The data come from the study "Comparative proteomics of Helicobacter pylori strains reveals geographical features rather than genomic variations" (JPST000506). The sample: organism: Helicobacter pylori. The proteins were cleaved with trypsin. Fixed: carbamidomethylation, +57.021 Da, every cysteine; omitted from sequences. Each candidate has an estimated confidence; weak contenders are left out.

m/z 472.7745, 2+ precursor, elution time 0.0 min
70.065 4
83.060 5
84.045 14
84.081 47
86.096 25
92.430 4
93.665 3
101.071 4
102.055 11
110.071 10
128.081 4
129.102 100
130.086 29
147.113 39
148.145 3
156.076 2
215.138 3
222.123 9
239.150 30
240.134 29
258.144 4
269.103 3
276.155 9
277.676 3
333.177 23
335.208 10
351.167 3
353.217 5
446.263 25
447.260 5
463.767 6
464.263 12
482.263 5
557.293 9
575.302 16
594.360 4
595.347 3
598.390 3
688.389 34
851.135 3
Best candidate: QKLELGEK, 0.99
PTMs: none
Elemental formula: C41H73N11O14
Theoretical neutral mass: 943.5338 Da
Measured neutral mass: 943.534 Da
Marked peaks:
84.045  imm. E-H2O
84.081  imm. K-NH3
86.096  imm. L/I
101.071  a1
102.055  imm. E
129.102  y1-H2O
130.086  y1-NH3
147.113  y1
239.150  b2-H2O
240.134  b2-NH3
258.144  y2-H2O
276.155  y2
333.177  y3
353.217  b3-NH3
446.263  y4
463.767  p-H2O++
464.263  p-NH3++
482.263  b4-NH3
557.293  y5-H2O
575.302  y5
594.360  b5-H2O
595.347  b5-NH3
688.389  y6